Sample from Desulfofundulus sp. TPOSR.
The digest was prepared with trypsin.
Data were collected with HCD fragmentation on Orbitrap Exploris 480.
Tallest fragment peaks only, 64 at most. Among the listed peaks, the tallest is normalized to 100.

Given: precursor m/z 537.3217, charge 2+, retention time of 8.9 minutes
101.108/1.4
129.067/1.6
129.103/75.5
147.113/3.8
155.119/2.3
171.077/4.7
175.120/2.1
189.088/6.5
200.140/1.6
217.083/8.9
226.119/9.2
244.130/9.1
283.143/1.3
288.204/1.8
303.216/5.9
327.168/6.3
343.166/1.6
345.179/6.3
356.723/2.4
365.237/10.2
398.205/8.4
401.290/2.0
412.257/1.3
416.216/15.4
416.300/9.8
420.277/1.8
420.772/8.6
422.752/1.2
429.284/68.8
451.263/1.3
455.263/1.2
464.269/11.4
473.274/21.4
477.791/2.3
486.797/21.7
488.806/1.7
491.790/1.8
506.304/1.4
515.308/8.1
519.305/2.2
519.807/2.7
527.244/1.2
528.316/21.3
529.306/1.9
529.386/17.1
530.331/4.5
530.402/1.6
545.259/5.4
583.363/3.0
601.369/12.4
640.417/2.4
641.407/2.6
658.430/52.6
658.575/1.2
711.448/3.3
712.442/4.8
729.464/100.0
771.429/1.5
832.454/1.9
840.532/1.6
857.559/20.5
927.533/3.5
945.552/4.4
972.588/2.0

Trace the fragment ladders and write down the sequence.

The precursor sits at m/z 537.3217 with charge 2+, so the neutral mass is 1072.629 Da.

y ions: C-terminus first, starting mass water plus a proton (19.018):
y1 147.113: +128.095 = K
y2 303.216: +156.103 = R
y3 416.300: +113.084 = L/I
y4 529.386: +113.086 = L/I
y5 658.430: +129.044 = E
y6 729.464: +71.034 = A
y7 857.559: +128.095 = K
y8 972.588: +115.029 = D
From the last y ion to the intact peptide (MH+): 101.05 = T

b series read N-terminus first; origin at a proton (1.007):
b2 217.083: +216.076 = a gap that could be C + L/I, or D + T, or E + S
b3 345.179: +128.096 = K
b4 416.216: +71.037 = A
b5 545.259: +129.043 = E
b7 771.429: +226.170 = a gap consistent with L/I + L/I
b8 927.533: +156.104 = R
Last b ion to whole peptide (MH+, less water): 128.09 = K

TDKAEILRK, calculated mass 1072.624 Da, is the peptide that was matched. The masses do not tell L from I, so that choice is not read from the ladders.

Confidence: near certain, 99%
Annotated peaks:
- immonium K, 101.108
- y_1-18, 129.103
- y_1, 147.113
- a_2, 189.088
- int(KA), 200.140
- b_2, 217.083
- int(DK), 244.130
- y_2, 303.216
- b_3-18, 327.168
- b_3, 345.179
- y_6-17^2+, 356.723
- y_6^2+, 365.237
- b_4-18, 398.205
- b_4, 416.216
- y_3, 416.300
- y_7-18^2+, 420.277
- y_7-17^2+, 420.772
- y_7^2+, 429.284
- b_8-18^2+, 455.263
- b_8^2+, 464.269
- y_8-18^2+, 477.791
- y_8^2+, 486.797
- b_5-18, 527.244
- prec-18^2+, 528.316
- y_4, 529.386
- b_5, 545.259
- y_5-18, 640.417
- y_5-17, 641.407
- y_5, 658.430
- y_6-18, 711.448
- y_6-17, 712.442
- y_6, 729.464
- b_7, 771.429
- y_7-17, 840.532
- y_7, 857.559
- b_8, 927.533
- y_8, 972.588